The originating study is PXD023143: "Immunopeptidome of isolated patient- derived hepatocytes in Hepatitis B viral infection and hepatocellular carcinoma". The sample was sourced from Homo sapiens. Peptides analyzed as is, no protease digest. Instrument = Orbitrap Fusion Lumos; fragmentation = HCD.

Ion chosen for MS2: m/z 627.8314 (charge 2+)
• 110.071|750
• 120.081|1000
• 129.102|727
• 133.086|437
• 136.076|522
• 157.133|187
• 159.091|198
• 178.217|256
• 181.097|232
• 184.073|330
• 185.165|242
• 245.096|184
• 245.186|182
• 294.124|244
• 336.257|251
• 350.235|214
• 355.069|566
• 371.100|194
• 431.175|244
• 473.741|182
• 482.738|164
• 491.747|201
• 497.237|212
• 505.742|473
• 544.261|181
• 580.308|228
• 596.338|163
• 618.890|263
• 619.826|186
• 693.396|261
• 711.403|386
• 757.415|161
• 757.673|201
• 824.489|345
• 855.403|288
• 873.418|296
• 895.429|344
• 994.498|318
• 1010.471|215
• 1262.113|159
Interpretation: M[Oxidation]PWILTDHIL
P(correct): 99%
Also possible: -
Elemental formula: C59H91N13O15S
Precursor error: +0.3 ppm
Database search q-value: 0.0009
Observed mass: 1253.648 Da
Residues the ladder does not order: M1-P2, L5-D7
Fragment matches:
110.071: immonium H
505.742: b8²⁺
711.403: y6
824.489: y7
873.418: b7
855.403: b7-H2O
693.396: y6-H2O
431.175: b3
181.097: b2-CH4SO
580.308: y5-H2O
1010.471: b8
159.091: immonium W
245.096: b2
245.186: y2
544.261: b4